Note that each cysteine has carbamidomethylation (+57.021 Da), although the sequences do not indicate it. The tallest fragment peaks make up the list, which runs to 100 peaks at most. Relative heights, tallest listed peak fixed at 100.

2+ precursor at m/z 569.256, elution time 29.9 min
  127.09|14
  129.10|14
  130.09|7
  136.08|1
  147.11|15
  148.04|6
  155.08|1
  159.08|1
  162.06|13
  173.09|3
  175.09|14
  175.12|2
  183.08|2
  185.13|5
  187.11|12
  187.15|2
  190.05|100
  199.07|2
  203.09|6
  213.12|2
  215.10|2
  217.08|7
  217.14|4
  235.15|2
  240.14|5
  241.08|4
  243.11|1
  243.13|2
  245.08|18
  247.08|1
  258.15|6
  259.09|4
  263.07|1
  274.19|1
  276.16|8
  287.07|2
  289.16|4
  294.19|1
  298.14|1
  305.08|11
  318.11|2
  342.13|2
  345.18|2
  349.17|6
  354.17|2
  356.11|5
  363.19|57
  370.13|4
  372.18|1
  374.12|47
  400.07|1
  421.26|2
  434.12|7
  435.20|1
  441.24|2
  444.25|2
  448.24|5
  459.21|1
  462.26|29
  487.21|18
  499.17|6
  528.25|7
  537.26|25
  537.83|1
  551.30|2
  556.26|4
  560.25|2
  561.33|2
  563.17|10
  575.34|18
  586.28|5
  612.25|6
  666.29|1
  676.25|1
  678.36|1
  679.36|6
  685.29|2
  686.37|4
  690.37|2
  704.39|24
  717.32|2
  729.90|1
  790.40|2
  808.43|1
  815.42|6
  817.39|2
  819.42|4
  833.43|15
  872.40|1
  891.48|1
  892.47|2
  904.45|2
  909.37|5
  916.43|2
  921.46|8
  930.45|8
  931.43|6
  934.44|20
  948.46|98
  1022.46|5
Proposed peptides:
* [Acetyl]-M[Oxidation]DEEIVSEK, probability 99%
Molecular formula: C46H76N10O21S | Matched intensity: 76% | Taxon: Homo sapiens | Precursor neutral mass: 1136.497 Da
Ion assignments: 147.11 y1, 276.16 y2, 363.19 y3, 462.26 y4, 575.34 y5, 704.39 y6, 833.43 y7, 948.46 y8, 190.05 b1, 305.08 b2, 434.12 b3, 563.17 b4, 676.25 b5, 129.10 y1-H2O, 130.09 y1-NH3, 258.15 y2-H2O, 345.18 y3-H2O, 444.25 y4-H2O, 815.42 y7-H2O, 930.45 y8-H2O, 931.43 y8-NH3, 241.08 b2-CH4SO, 287.07 b2-H2O, 370.13 b3-CH4SO, 499.17 b4-CH4SO, 612.25 b5-CH4SO, 162.06 a1, 537.26 prec-CH4SO++, 560.25 prec-H2O++, 187.11 internal VS, 199.07 internal SE-H2O, 217.08 internal SE, 243.13 internal EI, 245.08 internal DE, 259.09 internal EE, 354.17 internal EEI-H2O, 356.11 internal DEE-H2O, 372.18 internal EEI, 374.12 internal DEE, 487.21 internal DEEI

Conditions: The specimen is from Homo sapiens. Fragmentation = HCD.